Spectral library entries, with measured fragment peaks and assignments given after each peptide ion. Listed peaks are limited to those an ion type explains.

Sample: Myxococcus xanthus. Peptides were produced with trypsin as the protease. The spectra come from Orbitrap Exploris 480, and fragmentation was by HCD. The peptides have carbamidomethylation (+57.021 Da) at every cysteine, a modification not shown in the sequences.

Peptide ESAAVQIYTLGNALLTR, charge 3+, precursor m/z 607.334
259.142	3	y(2)-NH3
265.118	7	internal YT
270.109	15	b(3)-H2O
276.167	15	y(2)
288.119	6	b(3)
299.173	9	internal AVQ
329.184	4	internal SAAV
341.145	34	b(4)-H2O
341.218	4	internal VQI
359.156	11	b(4)
370.208	3	internal AAVQ
378.203	5	internal IYT
389.251	29	y(3)
430.230	3	a(5)
440.214	29	b(5)-H2O
458.224	12	b(5)
502.335	32	y(4)
506.262	4	internal QIYT
552.313	5	y(10)-H2O++
568.271	14	b(6)-H2O
573.373	26	y(5)
586.284	19	b(6)
672.888	3	y(12)-H2O++
673.385	4	y(12)-H2O++ 13C
681.356	18	b(7)-H2O
687.416	25	y(6)
699.367	22	b(7)
727.411	10	y(7)-NH3
744.436	100	y(7)
840.498	4	y(8)-NH3
844.425	5	b(8)-H2O
857.521	33	y(8)
862.431	5	b(8)
941.542	6	y(9)-NH3
945.468	7	b(9)-H2O
958.568	41	y(9)
963.477	4	b(9)
1103.622	5	y(10)-H2O
1104.613	8	y(10)-NH3
1121.633	17	y(10)
1234.718	4	y(11)
ID confidence: 0.99

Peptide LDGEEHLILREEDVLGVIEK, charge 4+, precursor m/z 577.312
258.143	9	a(3)
276.154	14	y(2)
389.240	9	y(3)
470.304	19	y(4)-H2O
488.314	20	y(4)
545.335	15	y(5)
588.339	9	y(15)+++
588.676	12	y(15)+++ 13C
643.859	10	y(11)++
658.411	6	y(6)
681.288	6	b(6)
693.377	70	y(18)+++
700.398	8	y(12)++
700.896	8	y(12)++ 13C
731.719	100	y(19)+++
756.935	16	y(13)++
757.440	18	y(13)++ 13C
775.383	13	b(13)++
813.482	16	y(14)++
824.914	10	b(14)++
882.010	6	y(15)++
882.509	8	y(15)++ 13C
946.528	5	y(16)++
ID confidence: 0.99

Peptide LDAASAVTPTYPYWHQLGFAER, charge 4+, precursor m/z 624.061
258.108	43	internal DAA
353.183	19	b(4)-H2O
371.194	14	b(4)
468.568	14	y(11)+++
501.272	17	a(6)
529.265	26	b(6)
572.291	17	y(9)++
579.289	25	y(5)
588.953	20	y(14)+++
692.370	24	y(6)
702.347	100	y(11)++
783.880	41	y(12)++
820.431	31	y(7)
834.411	21	y(13)++
882.931	42	y(14)++
957.489	39	y(8)
1143.577	13	y(9)
1403.691	24	y(11)
ID confidence: 0.99

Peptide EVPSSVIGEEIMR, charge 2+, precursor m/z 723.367
609.314	87	y(11)++
677.337	22	y(5)
714.373	54	parent-H2O++
734.349	82	y(6)
847.430	100	y(7)
946.491	26	y(8)
1033.529	45	y(9)
1120.548	39	y(10)
1217.614	64	y(11)
ID confidence: 0.99

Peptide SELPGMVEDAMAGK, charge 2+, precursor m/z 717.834
258.145	2	y(3)-NH3
275.172	6	y(3)
286.120	7	internal PGM
330.166	9	b(3)
385.190	5	internal PGMV
406.212	3	y(4)
477.249	6	y(5)
514.237	2	internal PGMVE
544.250	2	y(11)-H2O++
553.255	100	y(11)++
592.274	7	y(6)
609.795	18	y(12)++
629.257	4	internal PGMVED
721.318	15	y(7)
820.384	16	y(8)
951.434	11	y(9)
1008.450	20	y(10)
1087.491	3	y(11)-H2O
1105.501	67	y(11)
ID confidence: 0.99